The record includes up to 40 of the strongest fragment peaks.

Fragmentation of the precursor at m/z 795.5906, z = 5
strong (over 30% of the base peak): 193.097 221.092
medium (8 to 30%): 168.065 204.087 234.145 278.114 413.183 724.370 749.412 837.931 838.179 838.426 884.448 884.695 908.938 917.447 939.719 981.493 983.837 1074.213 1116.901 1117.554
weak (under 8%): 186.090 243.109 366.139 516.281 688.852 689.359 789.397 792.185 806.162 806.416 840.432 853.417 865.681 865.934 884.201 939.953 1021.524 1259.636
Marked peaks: a2 (193.097), b2 (221.092), y2 (234.145), internal GQG (243.109), b3 (278.114), y5 (516.281), y13^2 (688.852), y13^2 isotope (689.359), y14^2 (724.370), precursor-NH3^5 (792.185), y16^2 (853.417), y17-NH3^2 (908.938), y17^2 (917.447), y18^2 (981.493), y28^3 (983.837), y29^3 (1021.524), y31^3 (1074.213), y33^3 (1116.901), y24^2 (1259.636)
Sequence: GYGYGQGAGTLSTDKGESLGIKQEEAPGHRPTTNPNASK [good]
Modifications: none
Molecular formula: C168H265N51O61
Calculated mass: 3972.9202 Da
Mass error: -0.9 ppm
Matched intensity: 58%
Taxon: Equus caballus
Neutral mass: 3972.917 Da
Order taken from the database: G1-Y2, Y4-Q6, G7-A8, G9-T10, S12-K15, G16-I21, P27-N34, P35-A37, S38-K39

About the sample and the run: Source organism: Equus caballus. The protease here was trypsin. Fragmentation technique: HCD.